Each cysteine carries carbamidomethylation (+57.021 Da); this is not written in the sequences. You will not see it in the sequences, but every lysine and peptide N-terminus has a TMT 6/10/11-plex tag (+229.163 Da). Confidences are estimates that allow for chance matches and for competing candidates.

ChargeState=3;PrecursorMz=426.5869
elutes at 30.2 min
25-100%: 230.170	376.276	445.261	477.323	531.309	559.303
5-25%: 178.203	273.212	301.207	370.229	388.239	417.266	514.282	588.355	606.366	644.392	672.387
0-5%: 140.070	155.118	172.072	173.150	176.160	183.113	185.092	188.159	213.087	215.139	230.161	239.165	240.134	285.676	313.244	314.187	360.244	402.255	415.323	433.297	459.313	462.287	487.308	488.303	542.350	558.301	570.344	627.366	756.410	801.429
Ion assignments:
b4: 559.303
y2: 477.323
b3: 445.261
a4: 531.309
y1: 376.276
intact tag: 230.170
b2: 388.239
y3-18: 588.355
y3: 606.366
b1: 301.207
a5: 644.392
b5: 672.387
a3: 417.266
a1: 273.212
b2-18: 370.229
a2: 360.244
y2-18: 459.313
b6: 801.429
y2-18^2: 230.161
GN internal: 172.072
y2^2: 239.165
ID: ASGNLETK
Estimated confidence: 95%
PTMs: only the fixed ones; Formula: C49[13C]8H98N12[15N]2O18; Mass error: -0.3 ppm; Explained intensity: 87%; Backbone bonds with an ion: 7 of 7; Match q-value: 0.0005; Order not fixed by the main ion series: none

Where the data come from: Source organism: Mus musculus. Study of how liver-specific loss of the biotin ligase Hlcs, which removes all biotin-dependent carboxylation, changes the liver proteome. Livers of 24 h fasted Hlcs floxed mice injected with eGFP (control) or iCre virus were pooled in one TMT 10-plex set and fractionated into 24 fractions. The sample: run type: fraction series; material: liver; genotype: Hlcs floxed; time: 24 h fasted; tmt mix: eGFP-injected control and iCre-injected Hlcs liver knockout; fraction: 14. Proteolysis: trypsin. Precursors were fragmented using HCD; instrument: Orbitrap Fusion Lumos.